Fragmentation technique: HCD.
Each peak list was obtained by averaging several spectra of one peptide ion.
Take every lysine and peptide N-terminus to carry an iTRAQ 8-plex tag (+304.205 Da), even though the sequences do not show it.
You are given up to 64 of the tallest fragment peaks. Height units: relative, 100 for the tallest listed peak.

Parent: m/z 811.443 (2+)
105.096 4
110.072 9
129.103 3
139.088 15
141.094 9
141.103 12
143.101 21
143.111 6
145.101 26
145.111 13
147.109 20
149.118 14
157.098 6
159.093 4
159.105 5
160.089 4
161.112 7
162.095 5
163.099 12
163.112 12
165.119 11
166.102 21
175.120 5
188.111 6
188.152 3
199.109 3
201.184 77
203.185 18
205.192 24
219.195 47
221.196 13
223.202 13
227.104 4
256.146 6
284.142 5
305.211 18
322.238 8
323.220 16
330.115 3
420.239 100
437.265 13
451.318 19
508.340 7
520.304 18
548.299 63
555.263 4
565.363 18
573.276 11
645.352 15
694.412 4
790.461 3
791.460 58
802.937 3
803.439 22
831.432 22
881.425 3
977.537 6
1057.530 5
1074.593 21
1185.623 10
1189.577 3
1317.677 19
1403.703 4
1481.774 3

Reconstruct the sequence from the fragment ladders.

The precursor ion at m/z 811.443 carries charge 2+, so its neutral mass is 1620.871 Da.

y-ion series, C-terminus onward, starting at 19.018 (water plus a proton):
y1 451.318: +432.300 = K(+304.21)
y2 508.340: +57.022 = G
y3 565.363: +57.023 = G
y4 694.412: +129.049 = E
y5 791.460: +97.048 = P
y6 977.537: +186.077 = W
y7 1074.593: +97.056 = P
From the end of the y ladder to the whole peptide (MH+): 547.29 = perhaps D + Q, or E + N, after taking off the terminal +304.21 (order unknown)

b ladder as read from the N-terminus, with a proton (1.007) as the base:
b1 420.239: +419.232 = D with the terminal +304.21
b2 548.299: +128.060 = Q
b3 645.352: +97.053 = P
b4 831.432: +186.080 = W
b6 1057.530: +226.098 = perhaps E + P (order unknown)
Last b -> MH+ - H2O (whole peptide): 546.34 = perhaps K(+304.21) + N (order unknown)

Spectrum assigned to DQPWPEGGK (calc. 1620.872 Da).

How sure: 0.99
Peak annotations: {"159.093": "W immonium", "305.211": "whole tag", "420.239": "b1", "451.318": "y1", "508.340": "y2", "520.304": "a2", "548.299": "b2", "565.363": "y3", "645.352": "b3", "694.412": "y4", "791.460": "y5", "802.937": "p-NH3++", "803.439": "a4", "831.432": "b4", "977.537": "y6", "1057.530": "b6", "1074.593": "y7", "1185.623": "y8-NH3"}